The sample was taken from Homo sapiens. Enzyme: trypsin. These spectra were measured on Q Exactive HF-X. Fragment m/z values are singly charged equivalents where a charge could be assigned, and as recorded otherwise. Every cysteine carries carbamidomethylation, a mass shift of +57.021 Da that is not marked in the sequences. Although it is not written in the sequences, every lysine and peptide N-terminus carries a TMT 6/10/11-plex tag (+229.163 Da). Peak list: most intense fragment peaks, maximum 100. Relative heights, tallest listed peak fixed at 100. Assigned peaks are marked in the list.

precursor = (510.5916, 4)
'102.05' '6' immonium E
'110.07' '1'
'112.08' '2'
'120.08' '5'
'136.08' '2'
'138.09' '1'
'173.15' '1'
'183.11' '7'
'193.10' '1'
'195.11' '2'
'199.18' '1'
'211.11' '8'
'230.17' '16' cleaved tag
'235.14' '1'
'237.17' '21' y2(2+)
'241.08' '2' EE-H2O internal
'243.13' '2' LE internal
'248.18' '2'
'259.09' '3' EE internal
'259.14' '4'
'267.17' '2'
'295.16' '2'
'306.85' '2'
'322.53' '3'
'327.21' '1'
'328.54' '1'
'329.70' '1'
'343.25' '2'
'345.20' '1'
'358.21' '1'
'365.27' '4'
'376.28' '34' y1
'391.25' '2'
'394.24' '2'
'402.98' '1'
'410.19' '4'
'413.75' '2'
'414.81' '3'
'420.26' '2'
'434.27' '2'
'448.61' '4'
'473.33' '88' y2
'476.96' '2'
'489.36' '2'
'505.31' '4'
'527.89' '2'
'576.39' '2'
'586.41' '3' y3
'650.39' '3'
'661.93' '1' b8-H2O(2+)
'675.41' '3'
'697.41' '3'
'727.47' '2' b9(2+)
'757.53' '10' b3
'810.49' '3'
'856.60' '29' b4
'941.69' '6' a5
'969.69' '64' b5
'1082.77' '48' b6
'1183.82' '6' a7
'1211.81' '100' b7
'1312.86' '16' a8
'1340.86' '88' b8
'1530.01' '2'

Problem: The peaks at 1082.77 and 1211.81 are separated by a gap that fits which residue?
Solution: Gap: 129.04 | Match: glutamate (E) | Residue mass: 129.04

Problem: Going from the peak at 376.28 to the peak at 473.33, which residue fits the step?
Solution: The two peaks differ by 97.05; this matches proline (P), residue mass 97.05.

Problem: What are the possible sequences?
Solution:
  KGIVLLEELLPK, high

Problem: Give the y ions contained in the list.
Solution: y1, y2 and y3.

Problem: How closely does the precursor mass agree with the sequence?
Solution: The expected m/z is 510.5916, making the error -0.1 ppm.

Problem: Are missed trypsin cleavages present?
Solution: 1 left uncut: after K1.